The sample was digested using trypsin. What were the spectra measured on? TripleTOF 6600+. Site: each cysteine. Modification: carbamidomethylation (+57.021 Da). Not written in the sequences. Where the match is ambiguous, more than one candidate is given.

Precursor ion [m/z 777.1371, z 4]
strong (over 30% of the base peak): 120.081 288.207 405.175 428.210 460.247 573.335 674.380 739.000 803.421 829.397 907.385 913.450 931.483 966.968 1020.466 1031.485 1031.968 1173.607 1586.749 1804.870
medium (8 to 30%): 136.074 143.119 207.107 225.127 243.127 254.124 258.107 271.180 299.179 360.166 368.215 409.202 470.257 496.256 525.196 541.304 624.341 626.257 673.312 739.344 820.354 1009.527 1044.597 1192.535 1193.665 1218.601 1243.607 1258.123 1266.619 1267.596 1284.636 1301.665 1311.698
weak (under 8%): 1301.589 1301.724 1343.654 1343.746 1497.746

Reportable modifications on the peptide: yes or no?
Negative.

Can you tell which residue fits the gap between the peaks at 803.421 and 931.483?
The spacing comes out at 128.062. That corresponds to glutamine (Q), residue mass 128.059.

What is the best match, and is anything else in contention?
NRPQNETKLDFENAFQELQETIGDLR [0.99]

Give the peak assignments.
* 803.421 = y7
* 460.247 = y4
* 288.207 = y2
* 931.483 = y8
* 1031.485 = b17²⁺
* 573.335 = y5
* 674.380 = y6
* 1173.607 = y10
* 829.397 = b14²⁺
* 966.968 = b16²⁺
* 120.081 = immonium F
* 405.175 = int FQE
* 913.450 = y23³⁺
* 1586.749 = b13
* 1804.870 = b15
* 739.344 = b6
* 258.107 = int QE
* 496.256 = b4
* 254.124 = b2-NH3
* 271.180 = y2-NH3
* 1284.636 = y11-NH3
* 1301.665 = y11
* 1343.654 = b11
Probably co-isolated: AVEAGIPVPAFSTALSFYDGYR [z=3] - b5 428.210, y6 820.354, y7 907.385, b14 1311.698